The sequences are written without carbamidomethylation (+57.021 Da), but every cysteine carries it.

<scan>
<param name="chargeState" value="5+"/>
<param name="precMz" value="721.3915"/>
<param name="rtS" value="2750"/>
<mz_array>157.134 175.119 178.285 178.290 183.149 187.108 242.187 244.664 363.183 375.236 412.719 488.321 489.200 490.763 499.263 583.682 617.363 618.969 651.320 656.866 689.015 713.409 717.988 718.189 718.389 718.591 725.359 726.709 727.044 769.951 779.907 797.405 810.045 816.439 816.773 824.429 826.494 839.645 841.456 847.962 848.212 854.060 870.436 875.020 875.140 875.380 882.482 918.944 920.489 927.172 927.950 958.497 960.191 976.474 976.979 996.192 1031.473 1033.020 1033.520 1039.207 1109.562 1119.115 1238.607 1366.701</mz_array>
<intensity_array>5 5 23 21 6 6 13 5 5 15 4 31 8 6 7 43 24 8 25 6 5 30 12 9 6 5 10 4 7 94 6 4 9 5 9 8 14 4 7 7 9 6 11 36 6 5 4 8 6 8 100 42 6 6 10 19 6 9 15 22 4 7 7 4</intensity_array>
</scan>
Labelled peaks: y1 +R at 175.119; y3 +TV at 375.236; y4 +L at 488.321; y4²⁺ at 244.664; y5 +E at 617.363; y11²⁺ at 656.866; y12²⁺ +L at 713.409; y13²⁺ +L at 769.951; y14²⁺ +I at 826.494; y15²⁺ +P at 875.020; y15³⁺ at 583.682; y19²⁺ at 1119.115; y22³⁺ +EEK at 875.140; y23³⁺ +K[+27.9949] at 927.172; y24³⁺ +V at 960.191; b4 at 499.263; b6 +PE at 725.359; b6²⁺ at 363.183; b7 +V at 824.429; b7²⁺ at 412.719; b8²⁺ +K[+27.9949] at 490.763; b9 +E at 1109.562; b10 +E at 1238.607; b11 +K at 1366.701; b14²⁺ +PEF at 870.436; b15²⁺ +D at 927.950; b15³⁺ at 618.969; b16²⁺ +P at 976.474; b16³⁺ at 651.320; b17²⁺ +I at 1033.020; b17³⁺ at 689.015; b18³⁺ +L at 726.709; b20³⁺ +LR at 816.439; b24³⁺ at 958.497; b25³⁺ +L at 996.192; b26³⁺ +E at 1039.207; b15-H2O²⁺ at 918.944; a2 at 187.108; p-NH3⁵⁺ at 717.988; internal PEFD at 489.200; p-NH3⁵⁺ iso1 at 718.189; p-NH3⁵⁺ iso2 at 718.389; p-NH3⁵⁺ iso3 at 718.591; b18³⁺ iso1 at 727.044; b20³⁺ iso1 at 816.773; b16²⁺ iso1 at 976.979; b17²⁺ iso1 at 1033.520
Proposed peptide: DVRQPEVK[+27.9949]EEKPEFDPILLRPVDDLELTVR, 90%
Chemical formula: C160H260N42O52
Theoretical neutral mass: 3601.8992 Da
Precursor error: +6.1 ppm
Share of listed intensity explained: 84%
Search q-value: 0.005
Observed mass: 3601.921 Da
Stretches of unproven order: D1-Q4, P5-E6, P12-F14, P21-D24, T28-V29

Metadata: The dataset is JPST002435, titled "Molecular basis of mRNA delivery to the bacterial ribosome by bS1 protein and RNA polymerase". The sample was prepared from Escherichia coli. Conditions of this sample: fraction: peptide SEC fraction 5. Proteolysis was carried out with trypsin. Note that the data were acquired on Orbitrap Fusion Lumos with HCD fragmentation.